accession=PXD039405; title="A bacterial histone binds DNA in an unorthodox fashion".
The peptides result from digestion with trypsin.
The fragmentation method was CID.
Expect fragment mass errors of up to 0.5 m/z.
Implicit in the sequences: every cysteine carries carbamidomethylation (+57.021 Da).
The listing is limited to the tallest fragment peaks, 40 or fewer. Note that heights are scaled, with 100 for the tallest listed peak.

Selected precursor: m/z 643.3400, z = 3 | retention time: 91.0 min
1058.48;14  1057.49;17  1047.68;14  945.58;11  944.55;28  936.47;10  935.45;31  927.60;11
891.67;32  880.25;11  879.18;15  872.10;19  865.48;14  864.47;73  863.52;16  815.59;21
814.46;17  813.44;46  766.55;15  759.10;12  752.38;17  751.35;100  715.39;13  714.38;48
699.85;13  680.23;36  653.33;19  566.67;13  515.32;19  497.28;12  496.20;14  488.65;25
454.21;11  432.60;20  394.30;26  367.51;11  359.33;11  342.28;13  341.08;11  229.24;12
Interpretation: QGLLKPDQLALAM(ox)EEQK
Confidence: 0.99
Chemical formula: C83H142N22O28S; Precursor mass error: -5.3 ppm; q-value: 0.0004; Protein: Type IV pilus biogenesis protein PilB (pilB, Q6MMW4); Residues: 13-29; Protein's organism: Bdellovibrio bacteriovorus; Residues the ladder does not order: Q1-G2, K5-L9, M13-Q16
Assignments:
394.30: b4-H2O
515.32: y4-H2O
680.23: y5
751.35: y6
759.10: y13^2
815.59: y14^2
864.47: y7
865.48: y7 13C
872.10: y15^2
891.67: b16^2
935.45: y8
936.47: y8 13C